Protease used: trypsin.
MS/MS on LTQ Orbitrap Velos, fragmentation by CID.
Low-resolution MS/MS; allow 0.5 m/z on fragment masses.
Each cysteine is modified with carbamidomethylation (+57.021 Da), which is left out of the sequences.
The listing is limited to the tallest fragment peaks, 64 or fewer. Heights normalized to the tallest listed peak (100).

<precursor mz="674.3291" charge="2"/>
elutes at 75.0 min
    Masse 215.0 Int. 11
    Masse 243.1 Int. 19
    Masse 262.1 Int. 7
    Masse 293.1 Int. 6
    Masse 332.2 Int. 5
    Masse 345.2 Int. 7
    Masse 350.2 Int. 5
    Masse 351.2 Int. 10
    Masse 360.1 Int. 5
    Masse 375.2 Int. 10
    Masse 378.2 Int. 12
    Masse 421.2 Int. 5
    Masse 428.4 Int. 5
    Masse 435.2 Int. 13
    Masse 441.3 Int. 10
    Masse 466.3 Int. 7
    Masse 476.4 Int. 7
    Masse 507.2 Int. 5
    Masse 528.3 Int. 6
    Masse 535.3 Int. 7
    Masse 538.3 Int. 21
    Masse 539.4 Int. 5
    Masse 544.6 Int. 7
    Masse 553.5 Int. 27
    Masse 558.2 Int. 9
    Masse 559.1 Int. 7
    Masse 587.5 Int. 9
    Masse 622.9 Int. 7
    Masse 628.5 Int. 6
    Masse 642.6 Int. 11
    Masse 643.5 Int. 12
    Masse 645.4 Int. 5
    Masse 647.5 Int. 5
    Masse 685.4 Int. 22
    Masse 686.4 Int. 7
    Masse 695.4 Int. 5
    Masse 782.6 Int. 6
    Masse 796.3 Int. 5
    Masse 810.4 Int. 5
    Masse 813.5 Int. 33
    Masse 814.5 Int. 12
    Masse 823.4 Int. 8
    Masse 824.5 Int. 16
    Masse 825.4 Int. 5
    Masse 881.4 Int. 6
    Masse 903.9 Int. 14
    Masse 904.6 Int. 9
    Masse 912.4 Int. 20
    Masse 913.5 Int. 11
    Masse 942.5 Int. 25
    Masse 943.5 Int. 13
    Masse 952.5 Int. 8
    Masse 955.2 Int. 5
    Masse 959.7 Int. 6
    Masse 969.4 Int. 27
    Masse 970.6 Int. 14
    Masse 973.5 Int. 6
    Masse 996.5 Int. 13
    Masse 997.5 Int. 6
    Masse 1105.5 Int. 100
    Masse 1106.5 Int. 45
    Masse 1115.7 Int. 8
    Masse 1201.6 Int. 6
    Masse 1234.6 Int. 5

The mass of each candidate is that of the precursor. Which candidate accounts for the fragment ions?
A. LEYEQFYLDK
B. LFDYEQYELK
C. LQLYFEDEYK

Option A, LEYEQFYLDK. b and y ions that find a matching peak: 14 for A, 6 for B and 4 for C.

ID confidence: very high
Interpreted peaks: 262.1 (y2); 375.2 (y3); 538.3 (y4); 685.4 (y5); 813.5 (y6); 942.5 (y7); 1105.5 (y8); 553.5 (y8++); 1234.6 (y9); 243.1 (b2); 535.3 (b4); 810.4 (b6); 973.5 (b7); 1201.6 (b9); 645.4 (b5-H2O); 215.0 (a2); 378.2 (a3); 507.2 (a4); 539.4 (y4 isotope); 686.4 (y5 isotope); 814.5 (y6 isotope); 943.5 (y7 isotope); 1106.5 (y8 isotope)